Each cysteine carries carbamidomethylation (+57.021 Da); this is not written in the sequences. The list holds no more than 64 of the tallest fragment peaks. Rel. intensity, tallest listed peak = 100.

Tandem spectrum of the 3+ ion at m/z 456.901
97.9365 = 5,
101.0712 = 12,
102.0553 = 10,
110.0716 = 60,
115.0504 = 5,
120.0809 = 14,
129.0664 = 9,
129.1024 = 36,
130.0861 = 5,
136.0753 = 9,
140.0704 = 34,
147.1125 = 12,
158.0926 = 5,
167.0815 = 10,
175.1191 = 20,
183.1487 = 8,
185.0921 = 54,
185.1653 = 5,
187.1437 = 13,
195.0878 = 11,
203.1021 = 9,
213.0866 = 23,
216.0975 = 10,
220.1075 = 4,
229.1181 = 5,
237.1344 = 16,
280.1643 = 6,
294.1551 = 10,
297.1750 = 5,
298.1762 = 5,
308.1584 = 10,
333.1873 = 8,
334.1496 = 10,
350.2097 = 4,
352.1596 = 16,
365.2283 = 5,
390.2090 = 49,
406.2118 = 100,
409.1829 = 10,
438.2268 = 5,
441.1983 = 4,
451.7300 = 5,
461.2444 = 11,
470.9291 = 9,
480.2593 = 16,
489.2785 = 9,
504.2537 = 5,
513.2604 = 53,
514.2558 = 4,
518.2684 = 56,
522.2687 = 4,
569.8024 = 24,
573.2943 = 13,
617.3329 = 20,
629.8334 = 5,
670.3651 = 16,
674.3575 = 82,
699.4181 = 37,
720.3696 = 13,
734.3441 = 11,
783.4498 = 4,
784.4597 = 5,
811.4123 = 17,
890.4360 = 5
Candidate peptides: {"ETIDVHGVGAGGTR": "99%"}
Elemental formula: C56H93N19O21
Matched intensity: 63%
Bonds covered: 10 of 13
Protein's organism: Nematostella vectensis
Observed mass: 1367.681 Da
Peak assignments:
m/z 406.2118: y9++
m/z 674.3575: y8
m/z 110.0716: H immonium
m/z 518.2684: y6
m/z 513.2604: y11++
m/z 390.2090: y4
m/z 569.8024: y12++
m/z 213.0866: b2-H2O
m/z 175.1191: y1
m/z 617.3329: y7
m/z 811.4123: y9
m/z 352.1596: internal DVH
m/z 237.1344: internal VH
m/z 101.0712: internal GA-CO
m/z 195.0878: internal HG
m/z 461.2444: y5
m/z 734.3441: b7-H2O
m/z 294.1551: internal VHG
m/z 216.0975: internal GGT
m/z 409.1829: internal DVHG
m/z 102.0553: a1
m/z 129.0664: internal GA
m/z 203.1021: a2
m/z 333.1873: y3
m/z 890.4360: b9-H2O
m/z 158.0926: y1-NH3
m/z 229.1181: internal ID
m/z 504.2537: y11-H2O++
m/z 115.0504: internal GG
m/z 441.1983: b4-H2O

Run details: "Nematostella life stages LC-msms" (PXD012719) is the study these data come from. The biological material was derived from Nematostella vectensis. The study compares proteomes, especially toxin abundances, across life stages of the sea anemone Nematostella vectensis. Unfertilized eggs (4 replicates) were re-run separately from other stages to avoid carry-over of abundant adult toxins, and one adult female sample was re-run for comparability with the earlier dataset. The proteins underwent trypsin digestion. Spectra were acquired by HCD fragmentation; the instrument was Q Exactive.